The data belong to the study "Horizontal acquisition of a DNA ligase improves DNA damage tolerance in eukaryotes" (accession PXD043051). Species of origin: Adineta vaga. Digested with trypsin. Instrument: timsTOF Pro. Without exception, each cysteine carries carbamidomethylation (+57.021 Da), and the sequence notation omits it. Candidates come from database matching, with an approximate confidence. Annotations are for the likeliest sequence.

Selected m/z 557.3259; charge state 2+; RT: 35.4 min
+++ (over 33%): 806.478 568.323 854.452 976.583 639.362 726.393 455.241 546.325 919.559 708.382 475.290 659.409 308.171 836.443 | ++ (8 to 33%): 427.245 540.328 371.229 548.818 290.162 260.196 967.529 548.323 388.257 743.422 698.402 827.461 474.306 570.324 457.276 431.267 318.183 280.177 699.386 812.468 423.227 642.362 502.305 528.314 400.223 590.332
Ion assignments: {"y2": 260.196, "a3": 280.177, "b3-H2O": 290.162, "b3": 308.171, "internal GIF": 318.183, "y3-NH3": 371.229, "y3": 388.257, "a4": 427.245, "internal GIFL": 431.267, "b4": 455.241, "y4-H2O": 457.276, "y4": 475.290, "y5-H2O": 528.314, "a5": 540.328, "y5": 546.325, "prec-H2O²⁺": 548.323, "prec-NH3²⁺": 548.818, "b5": 568.323, "b6": 639.362, "y6": 659.409, "a7": 698.402, "b7-H2O": 708.382, "b7": 726.393, "y7": 806.478, "b8-H2O": 836.443, "b8": 854.452, "y8": 919.559, "b9": 967.529, "y9": 976.583}
Suggested sequence: HGIFLASQLK (confidence 0.99)
Modified residues: none
Calculated monoisotopic mass: 1112.6342 Da
Precursor mass error: +2.7 ppm
Intensity explained: 90%
Backbone bonds with an ion: 9 of 9
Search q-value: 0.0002
Order not shown by the fragments: none